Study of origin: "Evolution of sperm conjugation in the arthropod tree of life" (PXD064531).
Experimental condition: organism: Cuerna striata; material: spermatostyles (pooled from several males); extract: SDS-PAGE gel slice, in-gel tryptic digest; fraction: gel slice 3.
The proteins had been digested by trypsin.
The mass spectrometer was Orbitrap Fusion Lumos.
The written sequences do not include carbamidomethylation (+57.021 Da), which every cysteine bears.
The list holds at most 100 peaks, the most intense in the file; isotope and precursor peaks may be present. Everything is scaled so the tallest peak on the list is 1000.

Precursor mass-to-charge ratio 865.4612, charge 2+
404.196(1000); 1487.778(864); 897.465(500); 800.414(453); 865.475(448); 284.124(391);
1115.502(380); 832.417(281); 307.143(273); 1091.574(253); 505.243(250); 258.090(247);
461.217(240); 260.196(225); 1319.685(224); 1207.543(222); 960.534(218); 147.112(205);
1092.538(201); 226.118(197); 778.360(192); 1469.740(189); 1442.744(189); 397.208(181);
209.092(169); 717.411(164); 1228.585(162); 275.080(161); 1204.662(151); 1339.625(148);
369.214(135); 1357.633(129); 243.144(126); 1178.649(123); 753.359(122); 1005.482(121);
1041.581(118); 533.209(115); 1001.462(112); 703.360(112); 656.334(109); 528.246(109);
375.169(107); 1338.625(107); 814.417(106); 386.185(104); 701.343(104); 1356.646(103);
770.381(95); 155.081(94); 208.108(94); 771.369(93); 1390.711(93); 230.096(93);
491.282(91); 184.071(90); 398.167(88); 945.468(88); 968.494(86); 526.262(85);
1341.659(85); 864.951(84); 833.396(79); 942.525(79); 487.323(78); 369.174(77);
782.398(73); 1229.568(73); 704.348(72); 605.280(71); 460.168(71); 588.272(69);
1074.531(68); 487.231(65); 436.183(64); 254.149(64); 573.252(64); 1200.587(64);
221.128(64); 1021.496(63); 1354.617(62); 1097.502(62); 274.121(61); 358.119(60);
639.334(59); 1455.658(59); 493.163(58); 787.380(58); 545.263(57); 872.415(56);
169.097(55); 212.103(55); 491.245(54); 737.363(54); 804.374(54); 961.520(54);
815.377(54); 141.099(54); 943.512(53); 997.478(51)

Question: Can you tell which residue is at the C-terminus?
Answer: Lysine, written K.

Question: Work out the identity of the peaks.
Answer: y1 = 147.112, y2 = 260.196, y4 = 487.323, y6 = 717.411, y8 = 960.534, y9 = 1091.574, y10 = 1204.662, y11 = 1319.685, y12 = 1390.711, y13 = 1487.778, b2 = 243.144, b5 = 526.262, b7 = 770.381, b12 = 1357.633, y7-H2O = 814.417, y8-H2O = 942.525, y8-NH3 = 943.512, b2-NH3 = 226.118, b7-NH3 = 753.359, b12-H2O = 1339.625, internal PAD = 284.124, internal MKD = 375.169, internal PADI = 397.208, internal NPAD = 398.167, internal DTEN = 460.168, internal PADIM = 528.246

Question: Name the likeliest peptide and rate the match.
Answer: KNPADIMKDTENILK
Posterior probability: 99%

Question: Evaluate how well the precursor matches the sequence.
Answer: The calculated m/z is 865.4613, so the error is -0.1 ppm.

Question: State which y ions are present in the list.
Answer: y1, y2, y4, y6, y8, y9, y10, y11, y12 and y13.

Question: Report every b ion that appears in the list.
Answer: b2, b5, b7 and b12.